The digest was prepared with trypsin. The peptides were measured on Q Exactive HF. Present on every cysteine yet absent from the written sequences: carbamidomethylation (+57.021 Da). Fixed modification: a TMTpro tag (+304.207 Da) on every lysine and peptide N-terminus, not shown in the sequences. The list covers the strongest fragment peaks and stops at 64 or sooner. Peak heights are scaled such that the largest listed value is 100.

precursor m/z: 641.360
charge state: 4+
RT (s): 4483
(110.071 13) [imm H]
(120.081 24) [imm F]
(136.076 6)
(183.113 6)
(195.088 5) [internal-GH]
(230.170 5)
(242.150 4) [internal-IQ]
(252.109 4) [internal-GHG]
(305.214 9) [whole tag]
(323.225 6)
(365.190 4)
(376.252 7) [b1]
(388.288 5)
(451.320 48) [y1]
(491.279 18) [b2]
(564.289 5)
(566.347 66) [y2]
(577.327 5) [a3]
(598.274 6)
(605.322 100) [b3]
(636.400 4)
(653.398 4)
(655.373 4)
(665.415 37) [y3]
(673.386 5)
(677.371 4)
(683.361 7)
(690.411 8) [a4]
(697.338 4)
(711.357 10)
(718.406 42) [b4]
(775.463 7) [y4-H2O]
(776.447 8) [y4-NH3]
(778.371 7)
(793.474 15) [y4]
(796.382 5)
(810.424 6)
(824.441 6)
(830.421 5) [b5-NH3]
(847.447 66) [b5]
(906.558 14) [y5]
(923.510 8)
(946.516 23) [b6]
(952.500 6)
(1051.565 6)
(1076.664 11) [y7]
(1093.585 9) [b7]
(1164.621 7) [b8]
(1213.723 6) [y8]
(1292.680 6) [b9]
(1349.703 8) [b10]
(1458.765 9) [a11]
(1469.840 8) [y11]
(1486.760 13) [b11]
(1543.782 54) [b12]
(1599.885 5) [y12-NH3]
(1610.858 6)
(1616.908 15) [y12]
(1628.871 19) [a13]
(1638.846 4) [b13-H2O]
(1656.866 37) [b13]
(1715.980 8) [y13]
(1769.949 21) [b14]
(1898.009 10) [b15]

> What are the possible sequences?
1. ADNIEVFAQGHGIIQVDK | 99%